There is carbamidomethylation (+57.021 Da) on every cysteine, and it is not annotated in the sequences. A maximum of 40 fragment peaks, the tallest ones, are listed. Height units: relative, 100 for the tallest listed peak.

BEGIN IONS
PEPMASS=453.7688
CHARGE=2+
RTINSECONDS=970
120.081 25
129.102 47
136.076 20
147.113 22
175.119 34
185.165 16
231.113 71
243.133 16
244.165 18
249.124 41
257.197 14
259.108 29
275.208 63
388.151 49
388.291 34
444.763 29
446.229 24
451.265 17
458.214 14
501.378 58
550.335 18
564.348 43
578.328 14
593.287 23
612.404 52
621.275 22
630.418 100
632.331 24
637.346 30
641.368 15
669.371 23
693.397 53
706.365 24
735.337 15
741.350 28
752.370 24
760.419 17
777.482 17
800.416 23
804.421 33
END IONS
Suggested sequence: EFELIKK
Estimated confidence: 0.99
Other possibilities: nothing close
Formula: C43H71N9O12 | Mass error: +0.9 ppm | Explained intensity: 51% | Bond coverage: 6 of 6 | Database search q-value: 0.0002 | Measured neutral mass: 905.523 Da | Order not shown by the fragments: none
Interpreted peaks:
- imm. F, 120.081
- y1-H2O, 129.102
- y1, 147.113
- internal-EL, 243.133
- a2, 249.124
- y2-H2O, 257.197
- b2-H2O, 259.108
- y2, 275.208
- b3-H2O, 388.151
- y3, 388.291
- precursor-H2O 2+, 444.763
- y4, 501.378
- y5-H2O, 612.404
- y5, 630.418
- b5, 632.331
- b6, 760.419
- y6, 777.482

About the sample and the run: Sample: Polytomella sp. SAG 198.80. Sample conditions: strain: SAG 198.80; material: cells; medium: HBP medium with butyrate (1 gC/L); time: exponential growth phase. Enzymatic digestion was performed using trypsin. Which instrument? Q Exactive HF.